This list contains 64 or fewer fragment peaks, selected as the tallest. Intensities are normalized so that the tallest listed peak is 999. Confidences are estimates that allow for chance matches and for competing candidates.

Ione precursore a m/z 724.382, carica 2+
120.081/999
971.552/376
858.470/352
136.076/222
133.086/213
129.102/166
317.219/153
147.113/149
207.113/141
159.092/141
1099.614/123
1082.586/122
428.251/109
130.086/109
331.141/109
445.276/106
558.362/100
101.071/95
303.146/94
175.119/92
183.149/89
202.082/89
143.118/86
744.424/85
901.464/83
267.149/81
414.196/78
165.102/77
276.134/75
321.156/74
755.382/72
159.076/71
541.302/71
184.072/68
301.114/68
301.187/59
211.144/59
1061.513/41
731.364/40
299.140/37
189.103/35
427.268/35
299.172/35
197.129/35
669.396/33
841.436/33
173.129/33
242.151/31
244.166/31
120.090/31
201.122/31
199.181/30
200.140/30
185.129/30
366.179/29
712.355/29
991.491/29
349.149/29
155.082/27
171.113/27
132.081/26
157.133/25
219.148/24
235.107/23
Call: GGSFQLNE(+57.02)LQGLK
Est. probability: 0.90
Not ruled out: none close
Modifications: carbamidomethylation on E8
Molecular formula: C63H102N18O21
Source protein: Lactotransferrin (LTF, P02788)
Organism: Homo sapiens
Neutral mass: 1446.749 Da
Identified fragments: 101.071 is Q immonium, 120.081 is F immonium, 129.102 is y1-H2O, 130.086 is y1-NH3, 143.118 is int(GL-CO), 147.113 is y1, 171.113 is int(GL), 184.072 is b3-H2O, 202.082 is b3, 207.113 is int(SF-CO), 235.107 is int(SF), 242.151 is int(QL), 276.134 is int(FQ), 299.172 is int(LQG), 301.114 is int(NE(+57.02)), 317.219 is y3, 321.156 is a4, 331.141 is b4-H2O, 349.149 is b4, 414.196 is int(LNE(+57.02)), 427.268 is y4-H2O, 428.251 is y4-NH3, 445.276 is y4, 541.302 is y9-H2O^2, 558.362 is y5, 744.424 is y6, 841.436 is y7-NH3, 858.470 is y7, 971.552 is y8, 1082.586 is y9-NH3, 1099.614 is y9

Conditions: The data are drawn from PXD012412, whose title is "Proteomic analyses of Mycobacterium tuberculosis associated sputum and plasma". Species in the dataset: Mycobacterium tuberculosis and Homo sapiens. The sample: extract: FASP tryptic digest. enzyme=trypsin. The peptide ions were fragmented by HCD; the mass spectrometer was Q Exactive.